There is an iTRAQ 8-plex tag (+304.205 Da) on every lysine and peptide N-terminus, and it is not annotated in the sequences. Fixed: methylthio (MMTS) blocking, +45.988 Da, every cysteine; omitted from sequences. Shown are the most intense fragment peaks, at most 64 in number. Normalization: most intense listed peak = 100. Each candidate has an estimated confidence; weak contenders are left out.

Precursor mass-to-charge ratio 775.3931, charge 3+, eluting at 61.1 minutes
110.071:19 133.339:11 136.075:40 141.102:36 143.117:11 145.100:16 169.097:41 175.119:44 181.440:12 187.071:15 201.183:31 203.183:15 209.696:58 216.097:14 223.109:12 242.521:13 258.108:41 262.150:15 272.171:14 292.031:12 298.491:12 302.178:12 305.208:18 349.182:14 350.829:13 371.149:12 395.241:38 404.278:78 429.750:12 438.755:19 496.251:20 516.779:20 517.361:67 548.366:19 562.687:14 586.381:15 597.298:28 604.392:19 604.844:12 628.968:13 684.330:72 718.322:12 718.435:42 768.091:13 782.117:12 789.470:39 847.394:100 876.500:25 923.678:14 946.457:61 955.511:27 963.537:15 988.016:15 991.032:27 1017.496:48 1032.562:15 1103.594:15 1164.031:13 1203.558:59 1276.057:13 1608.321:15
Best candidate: VISNASSSAGEAVYSTFSSR, probability 0.99
Modified residues: only the fixed ones
Elemental formula: C92[13C]7H158N27[15N]O36
Theoretical neutral mass: 2323.1599 Da
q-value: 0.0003
Protein match: Glutamate decarboxylase (gad1, A0A9R1FTJ9)
Residues: 2-21
Species: Triticum aestivum
Peak annotations: [(175.119, "y1"), (262.150, "y2"), (349.182, "y3"), (496.251, "y4"), (597.298, "y5"), (684.330, "y6"), (847.394, "y7"), (946.457, "y8"), (1017.496, "y9"), (1203.558, "y11"), (404.278, "b1"), (517.361, "b2"), (604.392, "b3"), (718.435, "b4"), (789.470, "b5"), (876.500, "b6"), (963.537, "b7"), (586.381, "b3-H2O"), (1032.562, "b8-H2O"), (1103.594, "b9-H2O"), (187.071, "GE internal"), (216.097, "SAG internal"), (258.108, "AGE internal"), (136.075, "imm. Y")]

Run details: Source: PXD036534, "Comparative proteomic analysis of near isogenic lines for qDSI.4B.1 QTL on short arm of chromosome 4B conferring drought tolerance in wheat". The sample analysed here came from Triticum aestivum. The sample: strain: near-isogenic line pair qDSI.4B.1-8; material: flag leaf; time: 7 days after anthesis; fraction: 8. The proteins had been digested by trypsin. Which instrument? Q Exactive HF.